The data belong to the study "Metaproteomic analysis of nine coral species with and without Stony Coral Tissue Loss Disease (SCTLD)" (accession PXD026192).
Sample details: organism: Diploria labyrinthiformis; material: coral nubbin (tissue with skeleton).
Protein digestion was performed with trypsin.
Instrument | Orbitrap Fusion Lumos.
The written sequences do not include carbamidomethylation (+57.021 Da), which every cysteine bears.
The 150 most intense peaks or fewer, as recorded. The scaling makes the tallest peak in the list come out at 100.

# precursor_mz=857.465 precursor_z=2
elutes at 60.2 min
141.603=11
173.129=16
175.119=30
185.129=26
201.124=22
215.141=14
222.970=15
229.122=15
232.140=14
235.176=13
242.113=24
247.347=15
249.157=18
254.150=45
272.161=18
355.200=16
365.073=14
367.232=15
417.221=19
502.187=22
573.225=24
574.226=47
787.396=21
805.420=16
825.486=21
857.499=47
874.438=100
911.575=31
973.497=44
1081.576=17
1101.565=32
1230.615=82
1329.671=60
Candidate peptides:
#1 LASIVEQVSELQNAGR (secure)
Elemental formula: C72H124N22O26 | Calculated monoisotopic mass: 1712.9057 Da | Bonds covered: 11 of 15 | Precursor neutral mass: 1712.915 Da | Residues the ladder does not order: L1-A2, E10-Q12, N13-A14
Fragment ions: 175.119 = y1 | 232.140 = y2 | 417.221 = y4 | 787.396 = y7 | 874.438 = y8 | 973.497 = y9 | 1101.565 = y10 | 1230.615 = y11 | 1329.671 = y12 | 185.129 = b2 | 272.161 = b3 | 254.150 = b3-H2O | 367.232 = b4-H2O | 173.129 = SI-CO internal | 201.124 = SI internal